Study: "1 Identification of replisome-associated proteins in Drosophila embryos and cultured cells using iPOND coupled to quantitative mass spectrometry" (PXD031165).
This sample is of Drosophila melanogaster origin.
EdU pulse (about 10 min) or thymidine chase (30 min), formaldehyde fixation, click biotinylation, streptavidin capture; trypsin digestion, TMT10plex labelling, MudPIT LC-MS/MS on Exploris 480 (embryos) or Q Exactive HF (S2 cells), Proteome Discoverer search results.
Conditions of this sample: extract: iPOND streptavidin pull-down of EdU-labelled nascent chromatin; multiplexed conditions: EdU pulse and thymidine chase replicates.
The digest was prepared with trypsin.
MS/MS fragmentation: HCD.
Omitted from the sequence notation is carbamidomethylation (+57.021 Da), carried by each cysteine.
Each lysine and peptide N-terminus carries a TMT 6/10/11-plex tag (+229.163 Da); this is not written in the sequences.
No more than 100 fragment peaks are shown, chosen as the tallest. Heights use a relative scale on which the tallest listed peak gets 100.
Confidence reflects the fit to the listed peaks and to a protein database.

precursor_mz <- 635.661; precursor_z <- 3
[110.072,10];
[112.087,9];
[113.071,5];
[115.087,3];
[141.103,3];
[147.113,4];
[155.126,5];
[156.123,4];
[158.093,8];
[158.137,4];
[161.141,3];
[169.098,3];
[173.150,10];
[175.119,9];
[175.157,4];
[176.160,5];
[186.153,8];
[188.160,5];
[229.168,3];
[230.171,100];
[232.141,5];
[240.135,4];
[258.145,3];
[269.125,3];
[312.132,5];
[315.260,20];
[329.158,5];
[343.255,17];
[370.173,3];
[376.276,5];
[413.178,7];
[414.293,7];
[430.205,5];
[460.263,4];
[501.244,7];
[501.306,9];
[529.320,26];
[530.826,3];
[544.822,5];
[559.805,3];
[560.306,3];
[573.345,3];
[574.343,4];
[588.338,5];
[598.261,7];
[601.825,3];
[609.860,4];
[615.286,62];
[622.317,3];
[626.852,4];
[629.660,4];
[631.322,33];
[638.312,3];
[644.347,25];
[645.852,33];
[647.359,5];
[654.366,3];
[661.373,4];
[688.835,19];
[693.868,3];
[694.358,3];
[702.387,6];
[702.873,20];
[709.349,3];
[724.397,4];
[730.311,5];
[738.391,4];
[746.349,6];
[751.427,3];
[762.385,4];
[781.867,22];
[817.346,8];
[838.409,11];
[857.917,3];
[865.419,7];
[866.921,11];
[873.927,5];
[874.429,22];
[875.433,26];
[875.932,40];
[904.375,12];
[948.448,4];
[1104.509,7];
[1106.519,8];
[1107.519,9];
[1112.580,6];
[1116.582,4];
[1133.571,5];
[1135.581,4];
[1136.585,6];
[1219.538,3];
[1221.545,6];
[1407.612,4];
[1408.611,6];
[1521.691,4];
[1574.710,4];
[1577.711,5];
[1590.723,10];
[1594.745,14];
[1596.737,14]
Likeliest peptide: IADDKSSDNATN[Ammonia-loss]GR
Estimated confidence: 75%
Competing matches: none
Peak identities: 112.087: imm R-NH3 | 158.093: y1-NH3 | 175.119: y1 | 230.171: tag ion | 232.141: y2 | 312.132: y3-NH3 | 315.260: a1 | 329.158: y3 | 343.255: b1 | 413.178: y4-NH3 | 414.293: b2 | 430.205: y4 | 501.244: y5 | 501.306: b5 2+ | 529.320: b3 | 544.822: b6 2+ | 588.338: b7 2+ | 598.261: y6-NH3 | 615.286: y6 | 622.317: y10-H2O 2+ | 629.660: precursor-H2O 3+ | 631.322: y10 2+ | 644.347: b4 | 645.852: b8 2+ | 647.359: DKSS internal | 688.835: y11 2+ | 693.868: b9-H2O 2+ | 694.358: b9-NH3 2+ | 702.873: b9 2+ | 730.311: y7 | 738.391: b10 2+ | 746.349: y12 2+ | 781.867: y13 2+ | 817.346: y8 | 904.375: y9